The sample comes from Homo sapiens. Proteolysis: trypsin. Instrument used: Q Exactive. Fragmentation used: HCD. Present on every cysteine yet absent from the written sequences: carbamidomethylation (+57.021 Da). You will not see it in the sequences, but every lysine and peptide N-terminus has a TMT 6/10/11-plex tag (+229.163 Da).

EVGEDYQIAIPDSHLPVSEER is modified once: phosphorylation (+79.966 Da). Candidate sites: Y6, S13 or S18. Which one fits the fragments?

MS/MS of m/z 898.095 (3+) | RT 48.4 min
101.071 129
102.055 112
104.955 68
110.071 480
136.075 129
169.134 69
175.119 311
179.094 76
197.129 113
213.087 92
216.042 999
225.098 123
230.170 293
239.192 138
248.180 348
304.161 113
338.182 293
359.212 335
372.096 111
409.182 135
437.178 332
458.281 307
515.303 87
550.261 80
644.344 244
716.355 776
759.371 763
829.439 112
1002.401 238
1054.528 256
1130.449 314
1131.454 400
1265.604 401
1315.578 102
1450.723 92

The evidence from b(6)+ at 1002.401, b(7)+ at 1130.449 and y(11)+ at 1265.604 fits Y6 and not S13. Localization to Y6 is in line with b(6)+ at 1002.401, b(7)+ at 1130.449 and y(11)+ at 1265.604; localization to S18 is not. Result: site Y6, EVGEDY(ph)QIAIPDSHLPVSEER.

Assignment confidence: secure
Fragment matches: y(1)+ +R at 175.119 | y(2)+ +E at 304.161 | y(6)+ at 716.355 | y(7)+ +L at 829.439 | y(11)+ at 1265.604 | b(1)+ +E at 359.212 | b(2)+ +V at 458.281 | b(3)+ +G at 515.303 | b(4)+ +E at 644.344 | b(5)+ +D at 759.371 | b(6)+ +Y(ph) at 1002.401 | b(7)+ +Q at 1130.449 | int PV-CO at 169.134 | int PV at 197.129 | int PD at 213.087 | int SH at 225.098 | int SHL at 338.182 | int Y(ph)Q at 372.096 | int PDSH at 437.178 | int PDSHL at 550.261 | Q immonium at 101.071 | E immonium at 102.055 | H immonium at 110.071 | Y immonium at 136.075 | Y(ph) immonium at 216.042 | intact tag at 230.170 | b(7)+ iso1 at 1131.454